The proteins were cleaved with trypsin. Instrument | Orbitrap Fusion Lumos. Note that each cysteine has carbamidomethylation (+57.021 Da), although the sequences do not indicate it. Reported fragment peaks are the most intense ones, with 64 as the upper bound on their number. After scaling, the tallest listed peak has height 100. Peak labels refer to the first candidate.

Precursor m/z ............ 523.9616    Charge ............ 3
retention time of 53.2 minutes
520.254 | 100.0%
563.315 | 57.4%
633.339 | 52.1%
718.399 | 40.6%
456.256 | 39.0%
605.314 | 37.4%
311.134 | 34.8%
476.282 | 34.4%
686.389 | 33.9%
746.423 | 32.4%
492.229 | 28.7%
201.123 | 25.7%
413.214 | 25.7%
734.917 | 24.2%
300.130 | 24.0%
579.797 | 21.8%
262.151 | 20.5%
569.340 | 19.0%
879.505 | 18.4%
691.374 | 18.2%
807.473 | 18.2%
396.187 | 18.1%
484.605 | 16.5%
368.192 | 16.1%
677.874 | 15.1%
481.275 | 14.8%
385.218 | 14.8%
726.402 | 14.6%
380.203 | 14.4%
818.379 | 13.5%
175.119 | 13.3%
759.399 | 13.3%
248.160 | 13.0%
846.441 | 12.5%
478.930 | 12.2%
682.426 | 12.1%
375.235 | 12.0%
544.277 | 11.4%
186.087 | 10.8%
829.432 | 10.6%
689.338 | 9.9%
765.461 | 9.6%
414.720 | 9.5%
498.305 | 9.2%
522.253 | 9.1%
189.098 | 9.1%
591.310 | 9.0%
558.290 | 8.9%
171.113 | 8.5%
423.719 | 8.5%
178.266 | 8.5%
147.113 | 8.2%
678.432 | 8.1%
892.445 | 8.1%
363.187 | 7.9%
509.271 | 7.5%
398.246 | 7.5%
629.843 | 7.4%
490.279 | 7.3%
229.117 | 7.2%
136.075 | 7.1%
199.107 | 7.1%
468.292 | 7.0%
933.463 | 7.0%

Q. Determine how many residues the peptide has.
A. The peptide has 14 residues.

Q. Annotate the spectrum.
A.
| m/z | ion |
|---|---|
| 563.315 | y5 |
| 476.282 | y4 |
| 686.389 | y12 2+ |
| 734.917 | y13 2+ |
| 262.151 | y2 |
| 879.505 | b8 |
| 691.374 | y6 |
| 677.874 | y12-NH3 2+ |
| 726.402 | y13-NH3 2+ |
| 175.119 | y1 |
| 375.235 | y3 |
| 765.461 | b7 |
| 171.113 | a2 |
| 678.432 | b6 |
| 892.445 | y8 |
| 629.843 | y11 2+ |
| 490.279 | y13 3+ |
| 199.107 | b2 |
| 468.292 | b4 |

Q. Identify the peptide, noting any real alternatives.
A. TPLRPISNQSTLSR (confidence 0.99)